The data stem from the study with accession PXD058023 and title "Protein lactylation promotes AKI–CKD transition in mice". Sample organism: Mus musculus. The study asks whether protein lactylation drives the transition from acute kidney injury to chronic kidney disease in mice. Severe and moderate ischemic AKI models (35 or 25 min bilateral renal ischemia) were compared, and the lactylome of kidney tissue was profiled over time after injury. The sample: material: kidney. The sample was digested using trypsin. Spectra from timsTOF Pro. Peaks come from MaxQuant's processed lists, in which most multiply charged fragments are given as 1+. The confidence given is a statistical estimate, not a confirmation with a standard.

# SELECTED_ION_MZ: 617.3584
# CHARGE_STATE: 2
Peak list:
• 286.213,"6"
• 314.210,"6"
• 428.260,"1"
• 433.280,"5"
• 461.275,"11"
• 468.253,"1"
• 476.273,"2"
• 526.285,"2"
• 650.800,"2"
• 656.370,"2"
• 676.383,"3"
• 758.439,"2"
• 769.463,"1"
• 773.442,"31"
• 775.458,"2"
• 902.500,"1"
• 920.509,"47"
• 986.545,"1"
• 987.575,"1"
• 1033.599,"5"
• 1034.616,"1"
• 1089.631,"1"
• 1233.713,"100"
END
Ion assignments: 286.213 (a(2)), 314.210 (b(2)), 433.280 (a(3)), 461.275 (b(3)), 476.273 (y(4)), 526.285 (int. PSLLD), 676.383 (y(6)), 758.439 (b(6)), 773.442 (y(7)), 902.500 (y(8)-18), 920.509 (y(8)), 986.545 (b(8)), 1033.599 (y(9)), 1233.713 (precursor)
Call: K[+72.0211]LFPSLLDTK
Confidence: 0.90
Precursor mass error: +0.5 ppm
Intensity explained: 95%
Cleavages seen: 6 of 9
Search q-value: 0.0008
Protein: Glycine N-acyltransferase (Glyat, Q91XE0)
Position in protein: 142-151
Order not fixed by the main ion series: S5-L6, L7-D8, T9-K10